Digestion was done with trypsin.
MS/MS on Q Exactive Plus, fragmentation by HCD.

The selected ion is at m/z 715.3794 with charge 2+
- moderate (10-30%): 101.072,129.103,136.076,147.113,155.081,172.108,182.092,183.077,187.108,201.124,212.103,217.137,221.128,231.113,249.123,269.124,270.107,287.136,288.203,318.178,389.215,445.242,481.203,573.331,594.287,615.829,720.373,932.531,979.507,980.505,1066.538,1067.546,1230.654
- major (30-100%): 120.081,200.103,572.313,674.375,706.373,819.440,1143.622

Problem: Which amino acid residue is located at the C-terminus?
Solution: Residue: lysine (K).

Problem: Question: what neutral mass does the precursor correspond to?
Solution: 1428.744 Da, obtained as 2 × (m/z − 1.00728).

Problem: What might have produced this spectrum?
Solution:
* QASPNIVM[Oxidation]ALAGNK (confidence 99%)

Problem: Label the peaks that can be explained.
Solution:
101.072  a1
129.103  y1-H2O
147.113  y1
172.108  a2
182.092  b2-H2O
183.077  b2-NH3
200.103  b2
212.103  internal-PN
269.124  b3-H2O
270.107  b3-NH3
287.136  b3
318.178  y3
389.215  y4
481.203  b5-NH3
572.313  y11++
573.331  y6
594.287  b6-NH3
615.829  y12++
706.373  parent-H2O++
720.373  y7
819.440  y8
932.531  y9
1143.622  y11
1230.654  y12

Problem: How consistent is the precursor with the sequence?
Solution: The calculated value is m/z 715.3770, and the resulting error is +3.3 ppm.

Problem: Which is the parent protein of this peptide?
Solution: small monomeric GTPase (L3Y34_014023, A0AAE9IWY5, Caenorhabditis briggsae), residues 122 to 135.